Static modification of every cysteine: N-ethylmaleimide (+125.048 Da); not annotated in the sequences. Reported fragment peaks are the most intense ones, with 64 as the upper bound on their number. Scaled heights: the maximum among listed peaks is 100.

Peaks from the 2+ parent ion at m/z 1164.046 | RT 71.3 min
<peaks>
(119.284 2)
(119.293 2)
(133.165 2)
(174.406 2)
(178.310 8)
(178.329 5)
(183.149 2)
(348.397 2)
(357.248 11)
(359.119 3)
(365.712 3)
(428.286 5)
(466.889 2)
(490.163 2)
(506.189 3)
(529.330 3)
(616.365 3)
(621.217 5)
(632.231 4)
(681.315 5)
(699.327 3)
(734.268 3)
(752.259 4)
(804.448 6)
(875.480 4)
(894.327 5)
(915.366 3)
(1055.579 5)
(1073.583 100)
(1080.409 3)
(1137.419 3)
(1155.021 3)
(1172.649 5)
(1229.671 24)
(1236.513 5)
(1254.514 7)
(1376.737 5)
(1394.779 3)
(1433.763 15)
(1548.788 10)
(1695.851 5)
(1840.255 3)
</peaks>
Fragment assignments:
  357.25 y3
  359.12 internal GEGD
  428.29 y4
  529.33 y5
  616.37 y6
  632.23 b7
  804.45 y8
  875.48 y9
  894.33 b9
  1055.58 y11-H2O
  1073.58 y11
  1080.41 b11-H2O
  1137.42 b12-H2O
  1172.65 y12
  1229.67 y13
  1254.51 b13
  1376.74 y14
  1433.76 y15
  1548.79 y16
  1695.85 y17
Candidates, best first:
* AAMGEGDFDGFGVPTASTSTAPIK [99%]
Mods: none | Formula: C101H155N25O36S | Monoisotopic mass: 2326.0787 Da | Matched intensity: 76% | Bond coverage: 13 of 23 | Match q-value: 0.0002

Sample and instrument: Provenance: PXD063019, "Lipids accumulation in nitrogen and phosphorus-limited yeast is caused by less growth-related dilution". The study covers Yarrowia lipolytica and Rhodotorula toruloides. Conditions of this sample: strain: IFO0880; material: cells; method: label-free data-dependent acquisition, Orbitrap Fusion Lumos. Digestion: trypsin. Fragmentation: HCD.